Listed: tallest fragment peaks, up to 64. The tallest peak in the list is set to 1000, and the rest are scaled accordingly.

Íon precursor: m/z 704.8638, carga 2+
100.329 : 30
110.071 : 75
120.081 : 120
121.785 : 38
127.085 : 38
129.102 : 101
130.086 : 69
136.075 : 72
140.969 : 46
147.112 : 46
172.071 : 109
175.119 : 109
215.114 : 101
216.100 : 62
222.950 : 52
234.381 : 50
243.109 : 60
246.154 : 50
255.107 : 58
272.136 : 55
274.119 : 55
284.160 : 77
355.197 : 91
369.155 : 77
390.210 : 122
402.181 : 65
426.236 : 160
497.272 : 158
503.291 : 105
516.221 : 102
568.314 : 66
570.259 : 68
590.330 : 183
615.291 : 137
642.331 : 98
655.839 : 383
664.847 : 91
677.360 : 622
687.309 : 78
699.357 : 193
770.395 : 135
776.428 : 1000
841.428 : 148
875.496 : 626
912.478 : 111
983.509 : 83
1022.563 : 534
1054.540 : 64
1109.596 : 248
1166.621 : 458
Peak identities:
mz,ion
175.119,y1
390.210,y3
503.291,y4
590.330,y5
677.360,y6
776.428,y7
875.496,y8
1022.563,y9
1109.596,y10
1166.621,y11
172.071,b3
243.109,b4
369.155,b6-H2O
516.221,b7-H2O
615.291,b8-H2O
215.114,a4
216.100,SQ internal
120.081,imm(F)
Possible identities:
1. GGGAGSFVVSSLSQR, 99%
Mods: none | Precursor mass error: +1.7 ppm | Share of listed intensity explained: 62% | Bonds covered: 11 of 14 | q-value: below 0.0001 | From protein: HECT-domain (Ubiquitin-transferase) domain-containing protein (TGME49_291980, S8F0G4) | Taxon: Toxoplasma gondii | Neutral mass: 1407.713 Da

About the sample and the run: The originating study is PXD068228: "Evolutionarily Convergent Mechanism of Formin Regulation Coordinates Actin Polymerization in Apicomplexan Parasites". Material from Toxoplasma gondii ME49 was analysed. Sample conditions: strain: ME49; extract: in-gel tryptic digest. Enzymatic digestion was performed using trypsin. Note that the instrument was Orbitrap Eclipse.